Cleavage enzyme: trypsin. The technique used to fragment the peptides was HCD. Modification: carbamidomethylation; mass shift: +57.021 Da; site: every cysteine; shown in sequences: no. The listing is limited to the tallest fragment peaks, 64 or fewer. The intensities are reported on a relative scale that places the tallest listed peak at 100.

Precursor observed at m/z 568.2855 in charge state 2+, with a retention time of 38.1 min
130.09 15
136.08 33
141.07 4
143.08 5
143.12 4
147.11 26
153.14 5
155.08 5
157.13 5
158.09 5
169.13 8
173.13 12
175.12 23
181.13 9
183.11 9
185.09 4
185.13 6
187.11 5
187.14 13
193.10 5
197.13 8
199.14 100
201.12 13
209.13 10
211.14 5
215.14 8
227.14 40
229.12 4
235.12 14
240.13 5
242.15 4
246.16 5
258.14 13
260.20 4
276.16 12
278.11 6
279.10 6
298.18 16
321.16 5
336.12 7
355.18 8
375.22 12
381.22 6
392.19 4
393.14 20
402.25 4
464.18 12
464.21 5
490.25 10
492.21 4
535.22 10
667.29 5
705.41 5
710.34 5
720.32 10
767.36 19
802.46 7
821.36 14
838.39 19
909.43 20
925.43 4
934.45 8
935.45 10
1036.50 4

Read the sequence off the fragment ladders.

The precursor m/z of 568.2855 at charge 2+ translates to a neutral mass of 1134.556 Da.

y ions read from the C-terminal end; the starting point is water plus a proton (19.018):
y1 147.11: +128.09 = K
y2 276.16: +129.05 = E
y3 375.22: +99.06 = V
y4 490.25: +115.03 = D
y6 710.34: +220.09 = tentatively G + Y, order unknown
y7 767.36: +57.02 = G
y8 838.39: +71.03 = A
y9 909.43: +71.04 = A
How far from the last y ion to MH+? 226.13 = an unread stretch

The b ions, taken from the N-terminus, build up from a proton (1.007):
b? 227.14: +226.13 = an unread stretch
b? 298.18: +71.04 = A

What the steps support is [226.13 Da]AAG[220.09 Da]DVEK; they leave the rest open.

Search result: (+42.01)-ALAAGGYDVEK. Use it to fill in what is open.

226.13: (+42.01)-AL, 226.132 by calculation
220.09: GY, 220.085 by calculation
Total: 1134.556 Da calculated, 1134.556 Da from the precursor.

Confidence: high
Matched peaks: {"130.09": "y1-17", "136.08": "imm. Y", "143.08": "internal AA", "147.11": "y1", "157.13": "internal LA-28", "185.13": "internal LA", "199.14": "a2", "201.12": "internal VE-28", "209.13": "b2-18", "227.14": "b2", "229.12": "internal VE", "258.14": "y2-18", "276.16": "y2", "278.11": "internal GGY", "279.10": "internal YD", "298.18": "b3", "336.12": "internal GYD", "375.22": "y3", "393.14": "internal GGYD", "490.25": "y4", "710.34": "y6", "767.36": "y7", "821.36": "y8-17", "838.39": "y8", "909.43": "y9"}